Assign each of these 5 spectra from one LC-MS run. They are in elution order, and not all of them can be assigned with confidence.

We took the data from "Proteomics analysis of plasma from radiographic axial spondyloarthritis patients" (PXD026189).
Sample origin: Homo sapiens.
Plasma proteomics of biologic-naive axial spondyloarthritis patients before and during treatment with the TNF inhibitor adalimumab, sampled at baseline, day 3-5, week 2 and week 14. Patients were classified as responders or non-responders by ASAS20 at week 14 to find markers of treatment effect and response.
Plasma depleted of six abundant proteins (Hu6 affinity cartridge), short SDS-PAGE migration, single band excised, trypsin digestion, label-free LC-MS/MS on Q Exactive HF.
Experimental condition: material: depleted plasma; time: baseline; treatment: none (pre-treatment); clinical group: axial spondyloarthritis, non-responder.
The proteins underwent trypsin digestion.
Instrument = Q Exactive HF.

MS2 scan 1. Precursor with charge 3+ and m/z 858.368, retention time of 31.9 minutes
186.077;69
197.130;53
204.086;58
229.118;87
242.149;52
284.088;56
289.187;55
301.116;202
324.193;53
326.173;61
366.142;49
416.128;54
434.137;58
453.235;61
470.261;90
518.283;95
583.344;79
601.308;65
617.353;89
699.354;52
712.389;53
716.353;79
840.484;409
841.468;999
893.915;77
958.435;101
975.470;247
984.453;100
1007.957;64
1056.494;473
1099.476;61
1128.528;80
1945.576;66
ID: EGDC(cam)PVQ(deam)SGKTWQDC(cam)EYKDAAK 80% / EGDC(cam)PVQSGKTWQ(deam)DC(cam)EYKDAAK 10%
From protein: Kininogen-1 (KNG1, P01042)
Species: Homo sapiens
Measured neutral mass: 2572.082 Da
Marked peaks (first sequence): b3-H2O at 284.088, y3 at 289.187, internal PVQ(deam) at 326.173, y15 2+ at 893.915, y16 2+ at 958.435, y8 at 984.453, y17 2+ at 1007.957, y18 2+ at 1056.494, y9 at 1099.476

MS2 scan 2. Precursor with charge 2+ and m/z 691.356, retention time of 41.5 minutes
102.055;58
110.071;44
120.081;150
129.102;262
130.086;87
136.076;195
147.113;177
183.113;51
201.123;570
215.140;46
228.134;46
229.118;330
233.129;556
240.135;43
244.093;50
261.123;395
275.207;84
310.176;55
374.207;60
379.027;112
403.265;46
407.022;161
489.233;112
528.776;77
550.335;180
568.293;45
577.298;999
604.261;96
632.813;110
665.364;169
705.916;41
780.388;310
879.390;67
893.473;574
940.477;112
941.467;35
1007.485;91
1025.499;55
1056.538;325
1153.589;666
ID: VQ(deam)PYLDDFQKK 95%
PTMs: deamidation on Q2
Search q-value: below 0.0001
From protein: Apolipoprotein A-I (APOA1, P02647)
Species: Homo sapiens
Measured neutral mass: 1380.697 Da
Order taken from the database: V1-Q2
Marked peaks: imm(F) at 120.081, y1-H2O at 129.102, y1-NH3 at 130.086, imm(Y) at 136.076, y1 at 147.113, a2 at 201.123, b2 at 229.118, internal PY-CO at 233.129, internal PY at 261.123, y2 at 275.207, internal PYL at 374.207, y3 at 403.265, b4 at 489.233, y8 2+ at 528.776, y4 at 550.335, y9-H2O 2+ at 568.293, y9 2+ at 577.298, internal PYLDD at 604.261, y10-H2O 2+ at 632.813, y5 at 665.364, y6 at 780.388, y7 at 893.473, y8 at 1056.538, y9 at 1153.589

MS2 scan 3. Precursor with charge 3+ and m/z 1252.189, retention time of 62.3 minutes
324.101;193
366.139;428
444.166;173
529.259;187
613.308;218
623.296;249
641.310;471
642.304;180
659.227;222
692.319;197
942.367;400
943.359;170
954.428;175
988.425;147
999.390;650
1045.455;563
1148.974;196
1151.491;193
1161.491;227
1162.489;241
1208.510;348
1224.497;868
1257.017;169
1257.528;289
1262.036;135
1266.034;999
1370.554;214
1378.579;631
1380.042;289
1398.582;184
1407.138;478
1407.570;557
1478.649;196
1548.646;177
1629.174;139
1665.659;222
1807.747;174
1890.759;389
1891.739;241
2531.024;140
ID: FSPATHPSEGLEENYC(cam)RNPDNDPQGPWC(cam)YTTD 90%
PTMs: carbamidomethylation on C16 and carbamidomethylation on C28
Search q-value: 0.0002
From protein: Plasminogen (PLG, P00747)
Species: Homo sapiens
Measured neutral mass: 3753.545 Da
Peptide ends: one end was not made by the enzyme
Order taken from the database: F1-H6, P7-E9, G10-R17, P19-D20, P23-Q24, P26-W27, C28-D32
Marked peaks: internal YC(cam) at 324.101, internal PWC(cam) at 444.166, a6 at 613.308, b6-H2O at 623.296, b6 at 641.310, y5 at 659.227, y7 at 942.367, b9 at 954.428, b17 2+ at 988.425, y8 at 999.390, b18 2+ at 1045.455, b20 2+ at 1151.491, b21 2+ at 1208.510, y10 at 1224.497, b22-H2O 2+ at 1257.017, b22-NH3 2+ at 1257.528, b22 2+ at 1266.034, b24 2+ at 1378.579, b25-NH3 2+ at 1398.582, b14-H2O at 1478.649, b27 2+ at 1548.646, y14 at 1665.659, b22 at 2531.024

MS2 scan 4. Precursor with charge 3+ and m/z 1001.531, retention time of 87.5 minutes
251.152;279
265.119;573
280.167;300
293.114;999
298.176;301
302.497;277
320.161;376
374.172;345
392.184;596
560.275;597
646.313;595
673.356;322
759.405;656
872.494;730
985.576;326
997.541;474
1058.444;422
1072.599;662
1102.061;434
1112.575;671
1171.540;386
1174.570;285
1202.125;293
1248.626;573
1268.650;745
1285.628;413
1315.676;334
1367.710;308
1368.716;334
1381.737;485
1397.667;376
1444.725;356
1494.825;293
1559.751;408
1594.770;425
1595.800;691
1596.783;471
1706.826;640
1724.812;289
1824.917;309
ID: AALTELSLGSAYQAMILGVDSKNIFNFK selected as M+1 90%
PTMs: none
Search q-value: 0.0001
From protein: Apolipoprotein B-100 (APOB, P04114)
Species: Homo sapiens
Measured neutral mass: 3001.571 Da (M+1 peak)
Order taken from the database: A1-L6, S7-L8, G9-M15, G18-V19, S21-K28
Marked peaks: y8 at 997.541, y20 2+ at 1102.061, y9 at 1112.575, y22 2+ at 1202.125, y11 at 1268.650, y12 at 1381.737, y13 at 1494.825

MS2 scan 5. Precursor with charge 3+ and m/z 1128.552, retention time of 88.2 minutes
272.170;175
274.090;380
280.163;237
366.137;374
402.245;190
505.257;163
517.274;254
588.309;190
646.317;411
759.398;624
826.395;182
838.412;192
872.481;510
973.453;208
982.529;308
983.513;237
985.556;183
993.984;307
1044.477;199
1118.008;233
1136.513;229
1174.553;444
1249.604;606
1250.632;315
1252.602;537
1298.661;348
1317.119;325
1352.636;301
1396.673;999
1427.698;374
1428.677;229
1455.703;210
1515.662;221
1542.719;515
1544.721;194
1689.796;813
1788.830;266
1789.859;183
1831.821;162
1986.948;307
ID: none found
Measured neutral mass: 3382.634 Da